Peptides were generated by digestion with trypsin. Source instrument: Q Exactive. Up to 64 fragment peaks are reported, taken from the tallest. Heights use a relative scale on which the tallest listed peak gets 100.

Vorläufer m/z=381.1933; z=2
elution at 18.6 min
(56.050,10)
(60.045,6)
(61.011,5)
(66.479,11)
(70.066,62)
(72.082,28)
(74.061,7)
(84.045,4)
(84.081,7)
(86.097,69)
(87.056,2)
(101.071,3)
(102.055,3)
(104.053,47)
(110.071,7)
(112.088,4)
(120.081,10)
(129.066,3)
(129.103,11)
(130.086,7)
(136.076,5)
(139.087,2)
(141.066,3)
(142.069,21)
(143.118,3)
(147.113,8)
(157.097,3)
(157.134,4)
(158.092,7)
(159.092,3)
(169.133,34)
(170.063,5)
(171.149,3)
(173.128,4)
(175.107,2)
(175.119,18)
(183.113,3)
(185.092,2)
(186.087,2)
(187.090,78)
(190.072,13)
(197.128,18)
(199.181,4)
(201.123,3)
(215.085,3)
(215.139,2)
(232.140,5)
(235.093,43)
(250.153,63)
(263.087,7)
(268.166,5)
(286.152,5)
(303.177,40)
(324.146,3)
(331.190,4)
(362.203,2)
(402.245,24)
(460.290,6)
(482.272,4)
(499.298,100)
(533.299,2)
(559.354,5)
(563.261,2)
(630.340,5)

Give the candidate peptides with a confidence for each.
* MMPVAGR 0.99

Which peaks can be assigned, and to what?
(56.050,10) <?>
(60.045,6) <?>
(61.011,5) <?>
(66.479,11) <?>
(70.066,62) <imm. P>
(72.082,28) <imm. V>
(74.061,7) <?>
(84.045,4) <?>
(84.081,7) <?>
(86.097,69) <?>
(87.056,2) <?>
(101.071,3) <internal AG-28>
(102.055,3) <?>
(104.053,47) <imm. M>
(110.071,7) <?>
(112.088,4) <imm. R-17>
(120.081,10) <?>
(129.066,3) <internal AG>
(129.103,11) <?>
(130.086,7) <?>
(136.076,5) <?>
(139.087,2) <?>
(141.066,3) <?>
(142.069,21) <?>
(143.118,3) <?>
(147.113,8) <?>
(157.097,3) <?>
(157.134,4) <?>
(158.092,7) <y1-17>
(159.092,3) <?>
(169.133,34) <internal PV-28>
(170.063,5) <?>
(171.149,3) <?>
(173.128,4) <?>
(175.107,2) <?>
(175.119,18) <y1>
(183.113,3) <?>
(185.092,2) <?>
(186.087,2) <?>
(187.090,78) <?>
(190.072,13) <?>
(197.128,18) <internal PV>
(199.181,4) <?>
(201.123,3) <?>
(215.085,3) <?>
(215.139,2) <?>
(232.140,5) <y2>
(235.093,43) <a2>
(250.153,63) <y5(2+)>
(263.087,7) <b2>
(268.166,5) <internal PVA>
(286.152,5) <y3-17>
(303.177,40) <y3>
(324.146,3) <?>
(331.190,4) <?>
(362.203,2) <?>
(402.245,24) <y4>
(460.290,6) <?>
(482.272,4) <y5-17>
(499.298,100) <y5>
(533.299,2) <?>
(559.354,5) <?>
(563.261,2) <?>
(630.340,5) <y6>

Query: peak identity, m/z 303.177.
That's y3 at m/z 303.177, in other words the last 3 residues (AGR), charge 1+.